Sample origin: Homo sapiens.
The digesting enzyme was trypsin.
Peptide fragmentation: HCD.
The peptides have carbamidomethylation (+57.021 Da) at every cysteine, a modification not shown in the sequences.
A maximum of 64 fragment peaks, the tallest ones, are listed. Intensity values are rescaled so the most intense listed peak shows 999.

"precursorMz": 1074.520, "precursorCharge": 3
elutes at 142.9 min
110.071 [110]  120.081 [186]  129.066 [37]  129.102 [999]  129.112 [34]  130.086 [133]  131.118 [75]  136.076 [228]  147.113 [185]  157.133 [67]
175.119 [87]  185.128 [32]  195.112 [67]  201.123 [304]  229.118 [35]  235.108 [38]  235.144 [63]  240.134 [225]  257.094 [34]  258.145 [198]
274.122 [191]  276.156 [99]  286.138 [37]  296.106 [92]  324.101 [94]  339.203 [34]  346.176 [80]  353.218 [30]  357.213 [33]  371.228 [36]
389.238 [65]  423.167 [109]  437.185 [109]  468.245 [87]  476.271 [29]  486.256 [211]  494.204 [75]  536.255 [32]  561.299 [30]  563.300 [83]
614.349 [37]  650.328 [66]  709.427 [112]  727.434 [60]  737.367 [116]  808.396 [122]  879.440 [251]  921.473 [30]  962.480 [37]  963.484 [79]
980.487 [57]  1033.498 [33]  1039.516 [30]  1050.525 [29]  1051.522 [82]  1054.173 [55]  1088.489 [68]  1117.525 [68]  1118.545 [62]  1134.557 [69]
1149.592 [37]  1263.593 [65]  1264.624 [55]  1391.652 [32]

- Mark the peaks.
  {"y1 +K": 147.113, "y2 +E": 276.156, "y3 +L": 389.238, "y4 +S": 476.271, "y5 +S": 563.300, "y6 +S": 650.328, "y7 +S": 737.367, "y8 +A": 808.396, "b2 +DI": 229.118, "b3 +K": 357.213, "b4 +E": 486.256, "b5 +K": 614.349, "b6 +L": 727.434, "b8 +CY": 1050.525, "b9 +V": 1149.592, "y1-H2O": 129.102, "y1-NH3": 130.086, "y2-H2O": 258.145, "y3-H2O": 371.228, "b3-H2O": 339.203, "b4-H2O": 468.245, "b6-H2O": 709.427, "b8-NH3": 1033.498, "a2": 201.123, "int(AL-CO)": 157.133, "int(AL)": 185.128, "int(LC)": 274.122, "int(CY-CO)": 296.106, "int(CY)": 324.101, "int(CYV)": 423.167, "int(LCY)": 437.185, "int(CYVA)": 494.204, "int(LCYV)": 536.255, "imm(F)": 120.081, "imm(Y)": 136.076}

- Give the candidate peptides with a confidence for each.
  #1 DIKEKLCYVALDFEQEMAMVASSSSLEK: secure, 99%

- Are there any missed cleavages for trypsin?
  After K3 and K5; 2 in total.